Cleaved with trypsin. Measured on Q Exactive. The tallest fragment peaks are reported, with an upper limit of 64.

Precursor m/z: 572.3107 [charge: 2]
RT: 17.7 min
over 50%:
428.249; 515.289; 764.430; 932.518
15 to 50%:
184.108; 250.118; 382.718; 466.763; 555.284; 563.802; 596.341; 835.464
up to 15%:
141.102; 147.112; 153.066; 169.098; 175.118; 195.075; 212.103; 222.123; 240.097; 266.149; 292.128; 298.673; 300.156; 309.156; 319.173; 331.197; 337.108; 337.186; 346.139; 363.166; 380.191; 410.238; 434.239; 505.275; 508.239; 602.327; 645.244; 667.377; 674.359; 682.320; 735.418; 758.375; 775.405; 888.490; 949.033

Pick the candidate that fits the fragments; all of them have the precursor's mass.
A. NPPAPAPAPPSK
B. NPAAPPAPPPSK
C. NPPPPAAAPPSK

A, i.e. NPPAPAPAPPSK.

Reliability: near certain
What each peak is: int PA-28 at 141.102, y1 at 147.112, int PA at 169.098, a2 at 184.108, b2-17 at 195.075, b2 at 212.103, int PPA at 266.149, b3-17 at 292.128, y6(2+) at 298.673, b3 at 309.156, y3 at 331.197, int PAPA at 337.186, b4-17 at 363.166, b4 at 380.191, y8(2+) at 382.718, y4-18 at 410.238, y4 at 428.249, int PPAPA at 434.239, y10(2+) at 466.763, int PAPAPA at 505.275, y11(2+) at 515.289, parent-17(2+) at 563.802, y6 at 596.341, y7 at 667.377, y8 at 764.430, y9 at 835.464, y10 at 932.518